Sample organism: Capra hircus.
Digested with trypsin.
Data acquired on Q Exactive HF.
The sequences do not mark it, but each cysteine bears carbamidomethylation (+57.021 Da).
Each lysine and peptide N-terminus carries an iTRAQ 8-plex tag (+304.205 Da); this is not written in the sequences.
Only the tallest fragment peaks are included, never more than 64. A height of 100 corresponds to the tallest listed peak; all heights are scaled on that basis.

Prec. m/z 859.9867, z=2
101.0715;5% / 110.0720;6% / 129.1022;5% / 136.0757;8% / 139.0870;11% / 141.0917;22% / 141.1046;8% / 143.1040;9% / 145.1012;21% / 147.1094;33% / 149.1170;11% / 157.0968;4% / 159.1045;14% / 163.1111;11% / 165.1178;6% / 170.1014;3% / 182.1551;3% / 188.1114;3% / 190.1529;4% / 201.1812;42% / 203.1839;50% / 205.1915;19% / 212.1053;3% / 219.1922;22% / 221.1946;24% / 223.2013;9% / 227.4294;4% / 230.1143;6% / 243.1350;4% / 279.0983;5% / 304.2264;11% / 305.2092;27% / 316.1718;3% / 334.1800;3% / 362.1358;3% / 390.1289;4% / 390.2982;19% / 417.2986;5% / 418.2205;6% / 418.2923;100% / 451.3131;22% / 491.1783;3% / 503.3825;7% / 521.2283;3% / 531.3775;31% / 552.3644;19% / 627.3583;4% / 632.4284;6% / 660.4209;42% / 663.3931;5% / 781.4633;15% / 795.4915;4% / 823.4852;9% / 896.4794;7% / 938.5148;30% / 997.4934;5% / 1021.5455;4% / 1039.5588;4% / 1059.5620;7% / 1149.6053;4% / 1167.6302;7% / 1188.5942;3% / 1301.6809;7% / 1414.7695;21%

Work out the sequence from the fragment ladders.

The uncharged mass of the precursor at m/z 859.9867 (2+) is 1717.959 Da.

Here is the y series, read from the C-terminus and starting from water plus a proton (19.018):
y1 451.3131: +432.2953 = K(+304.21)
y2 552.3644: +101.0513 = T
y4 781.4633: +229.0989 = tentatively Q + T, order unknown
y6 1059.5620: +278.0987 = tentatively D + Y, or F + M, order unknown
y7 1188.5942: +129.0322 = E
y8 1301.6809: +113.0867 = L/I
MH+ - last y ion: 417.29 = L/I with the terminal +304.21

Stepping through the b ions from the N-terminus, beginning from a proton (1.007):
b1 418.2923: +417.2850 = L/I with the terminal +304.21
b2 531.3775: +113.0852 = L/I
b3 660.4209: +129.0434 = E
b4 823.4852: +163.0643 = Y
b5 938.5148: +115.0296 = D
b6 1039.5588: +101.0440 = T
b7 1167.6302: +128.0714 = Q
Going from the last b ion to the whole peptide (MH+ minus water): 533.33 = a gap, left open

The matched peptide reads LLEYDTQTK and has a calculated mass of 1717.971 Da. The steps do not tell L from I, so the letters chosen there are not shown by the ladders.

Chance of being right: 99%
Fragment annotation:
101.0715: imm Q
136.0757: imm Y
230.1143: int(TQ)
243.1350: int(LE)
279.0983: int(YD)
305.2092: intact tag
390.2982: a1
418.2923: b1
451.3131: y1
503.3825: a2
531.3775: b2
552.3644: y2
632.4284: a3
660.4209: b3
663.3931: y3-NH3
781.4633: y4
795.4915: a4
823.4852: b4
938.5148: b5
1021.5455: b6-H2O
1039.5588: b6
1059.5620: y6
1149.6053: b7-H2O
1167.6302: b7
1188.5942: y7
1301.6809: y8